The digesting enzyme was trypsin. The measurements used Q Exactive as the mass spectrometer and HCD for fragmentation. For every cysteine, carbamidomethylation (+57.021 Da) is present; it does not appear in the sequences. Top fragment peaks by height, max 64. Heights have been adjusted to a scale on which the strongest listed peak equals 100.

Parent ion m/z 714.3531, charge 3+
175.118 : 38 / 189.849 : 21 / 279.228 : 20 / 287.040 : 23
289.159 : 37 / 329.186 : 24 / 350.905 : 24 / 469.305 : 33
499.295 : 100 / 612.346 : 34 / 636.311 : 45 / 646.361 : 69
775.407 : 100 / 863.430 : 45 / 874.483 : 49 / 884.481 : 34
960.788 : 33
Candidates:
* VHGLDNVQAGEM[Oxidation]VEFPGGIR: 0.90
Elemental formula: C92H145N27O30S; Calculated mass: 2140.0371 Da; Share of listed intensity explained: 61%; Backbone bonds with an ion: 7 of 19; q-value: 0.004; Neutral mass: 2140.037 Da; Residues whose order the peaks leave open: V1-N6, V7-Q8, A9-M12, P16-I19
Ion assignments: 175.118 y(1), 499.295 y(5), 636.311 b(6), 646.361 y(6), 775.407 y(7), 863.430 b(8), 874.483 y(8)